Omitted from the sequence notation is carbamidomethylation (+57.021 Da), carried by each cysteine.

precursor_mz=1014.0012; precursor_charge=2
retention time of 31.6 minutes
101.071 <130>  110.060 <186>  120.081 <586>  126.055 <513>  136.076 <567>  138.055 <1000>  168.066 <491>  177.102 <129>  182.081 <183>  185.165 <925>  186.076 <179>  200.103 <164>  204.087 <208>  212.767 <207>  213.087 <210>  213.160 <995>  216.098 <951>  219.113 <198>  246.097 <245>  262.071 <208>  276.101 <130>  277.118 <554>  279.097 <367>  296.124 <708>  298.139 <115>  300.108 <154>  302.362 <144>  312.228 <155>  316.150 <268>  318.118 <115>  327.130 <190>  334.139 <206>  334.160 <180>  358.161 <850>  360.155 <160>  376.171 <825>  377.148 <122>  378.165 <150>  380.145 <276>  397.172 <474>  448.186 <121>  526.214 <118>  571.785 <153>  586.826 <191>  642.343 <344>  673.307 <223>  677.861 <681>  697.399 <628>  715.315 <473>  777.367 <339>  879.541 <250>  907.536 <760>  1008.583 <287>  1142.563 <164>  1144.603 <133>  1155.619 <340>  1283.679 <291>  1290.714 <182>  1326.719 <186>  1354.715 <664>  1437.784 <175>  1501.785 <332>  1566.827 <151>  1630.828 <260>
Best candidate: VIVNDRPITM(ox)QAFETNY (0.99)
PTMs: oxidation on M10; Chemical formula: C89H139N23O29S; Theoretical neutral mass: 2025.9830 Da; Explained intensity: 62%; Protein: Periplasmic chaperone PpiD (JBJ86_07665, A0AAN5PJ34); Taxon: Legionella pneumophila; Precursor neutral mass: 2025.988 Da; Order not fixed by the main ion series: V1-I2, N4-R6, P7-I8
Peak annotations: {"182.081": "y1", "296.124": "y2", "397.172": "y3", "526.214": "y4", "213.160": "b2", "312.228": "b3", "697.399": "b6", "907.536": "b8", "1008.583": "b9", "1155.619": "b10", "1283.679": "b11", "642.343": "b11^2", "1354.715": "b12", "677.861": "b12^2", "1501.785": "b13", "1630.828": "b14", "279.097": "y2-17", "380.145": "y3-17", "1290.714": "b12-64", "1437.784": "b13-64", "1566.827": "b14-64", "185.165": "a2", "879.541": "a8", "1326.719": "a12", "200.103": "internal-QA", "216.098": "internal-TN", "219.113": "internal-AF", "276.101": "internal-M(ox)Q", "277.118": "internal-FE", "360.155": "internal-FET-18", "377.148": "internal-TM(ox)Q", "378.165": "internal-FET", "448.186": "internal-TM(ox)QA", "101.071": "immonium Q", "120.081": "immonium F", "136.076": "immonium Y"}

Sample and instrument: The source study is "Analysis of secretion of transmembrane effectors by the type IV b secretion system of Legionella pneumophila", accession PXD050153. Sample source (organism): Legionella pneumophila. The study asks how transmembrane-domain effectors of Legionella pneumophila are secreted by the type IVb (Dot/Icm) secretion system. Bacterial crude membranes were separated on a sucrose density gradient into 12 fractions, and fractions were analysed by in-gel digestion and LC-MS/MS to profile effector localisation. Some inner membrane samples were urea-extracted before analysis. The sample was digested using trypsin. Acquisition details: instrument Q Exactive, fragmentation HCD.